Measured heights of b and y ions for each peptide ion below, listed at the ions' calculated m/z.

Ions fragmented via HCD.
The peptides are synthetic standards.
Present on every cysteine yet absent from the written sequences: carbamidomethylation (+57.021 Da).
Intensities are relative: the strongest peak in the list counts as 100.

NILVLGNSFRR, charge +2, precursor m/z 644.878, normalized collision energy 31
175.119 54 y1
228.134 100 b2
340.185 4 y5^2
341.218 85 b3
425.238 10 y7^2
440.287 32 b4
474.772 12 y8^2
531.314 37 y9^2
587.856 10 y10^2
679.363 3 y5
736.385 28 y6
849.469 37 y7
948.537 27 y8
1061.621 19 y9
1114.637 23 b10

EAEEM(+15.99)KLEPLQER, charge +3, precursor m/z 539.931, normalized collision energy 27
175.119 3 y1
201.087 5 b2
304.162 3 y2
321.682 58 y5^2
432.220 19 y3
488.718 2 b8^2
506.793 5 y8^2
545.304 10 y4
580.311 10 y9^2
642.357 100 y5
644.832 11 y10^2
709.353 18 y11^2
744.872 5 y12^2
771.400 10 y6
847.387 2 b7
884.484 3 y7
976.429 2 b8

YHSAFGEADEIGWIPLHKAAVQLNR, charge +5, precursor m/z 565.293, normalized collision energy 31
175.119 5 y1
289.162 2 y2
301.130 11 b2
388.162 4 b3
396.669 2 b7^2
402.246 4 y3
416.251 11 y11^3
450.275 3 y8^2
453.945 3 y12^3
459.199 4 b4
489.701 2 b9^2
518.804 21 y9^2
530.305 7 y4
534.979 5 y14^3
572.674 3 y15^3
575.346 3 y10^2
606.267 8 b5
623.873 100 y11^2
629.373 5 y5
663.289 9 b6
680.415 19 y12^2
700.410 8 y6
771.447 17 y7
773.454 7 y13^2
792.331 17 b7
801.965 29 y14^2
858.507 5 y15^2
863.368 3 b8
899.542 10 y8
978.395 5 b9
980.542 1 y17^2
1036.601 3 y9
1107.438 6 b10
1149.685 1 y10
1246.738 5 y11
1277.543 2 b12

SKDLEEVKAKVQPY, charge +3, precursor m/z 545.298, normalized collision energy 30
182.081 3 y1
216.134 16 b2
279.134 100 y2
331.161 8 b3
407.193 2 y3
417.248 7 y7^2
444.245 4 b4
466.782 11 y8^2
500.769 3 b9^2
531.303 3 y9^2
573.288 4 b5
595.824 5 y10^2
614.351 4 b11^2
634.356 4 y5
652.366 7 y11^2
678.380 28 b12^2
702.330 12 b6
705.393 14 y6
709.880 62 y12^2
773.927 3 y13^2
801.399 8 b7
833.488 10 y7